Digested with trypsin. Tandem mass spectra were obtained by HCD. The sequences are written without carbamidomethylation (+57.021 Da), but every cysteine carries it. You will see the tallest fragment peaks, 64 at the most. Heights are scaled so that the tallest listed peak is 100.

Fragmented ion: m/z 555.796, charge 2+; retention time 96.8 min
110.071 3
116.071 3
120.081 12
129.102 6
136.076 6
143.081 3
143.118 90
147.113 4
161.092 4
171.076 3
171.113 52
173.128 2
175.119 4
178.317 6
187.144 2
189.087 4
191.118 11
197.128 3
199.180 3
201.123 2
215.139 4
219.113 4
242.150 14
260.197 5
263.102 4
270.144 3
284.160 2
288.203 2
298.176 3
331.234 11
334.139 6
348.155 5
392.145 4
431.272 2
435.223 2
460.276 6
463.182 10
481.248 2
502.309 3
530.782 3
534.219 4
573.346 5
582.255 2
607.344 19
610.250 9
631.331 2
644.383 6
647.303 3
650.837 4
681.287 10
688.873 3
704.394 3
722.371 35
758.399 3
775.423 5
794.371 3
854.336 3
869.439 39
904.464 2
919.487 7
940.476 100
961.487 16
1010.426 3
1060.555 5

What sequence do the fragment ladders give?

Precursor m/z 555.796 at 2+ works out to 1109.577 Da neutral mass.

y series, reading in from the C-terminus, initial value water plus a proton (19.018):
y1 147.113: +128.095 = K
y2 260.197: +113.084 = L/I
y3 331.234: +71.037 = A
y4 460.276: +129.042 = E
y5 607.344: +147.068 = F
y6 722.371: +115.027 = D
y7 869.439: +147.068 = F
y8 940.476: +71.037 = A
Taking the last y ion from MH+ leaves 170.11 = possibly A + V, or G + L/I (order not shown)

b series from the N-terminal end, starting value H+ (1.007):
b2 171.113: +170.106 = possibly A + V, or G + L/I (order not shown)
b3 242.150: +71.037 = A

Reading, N- to C-terminus: <gap 170.106>AFDFEALK (unresolved stretches are given as masses). Read L as L or I.

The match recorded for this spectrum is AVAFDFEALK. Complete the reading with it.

170.106 Da is AV, whose residues add up to 170.106.
Calculated mass 1109.576 Da; observed 1109.577 Da.

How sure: near certain, 99%
Matched peaks: 120.081 (Imm-F), 129.102 (y(1)-H2O), 143.118 (a(2)), 147.113 (y(1)), 171.113 (b(2)), 191.118 (int. AF-CO), 219.113 (int. AF), 242.150 (b(3)), 260.197 (y(2)), 263.102 (int. FD), 331.234 (y(3)), 334.139 (int. AFD), 348.155 (int. FEA), 392.145 (int. DFE), 435.223 (y(7)^2+), 460.276 (y(4)), 463.182 (int. DFEA), 607.344 (y(5)), 722.371 (y(6)), 869.439 (y(7)), 940.476 (y(8))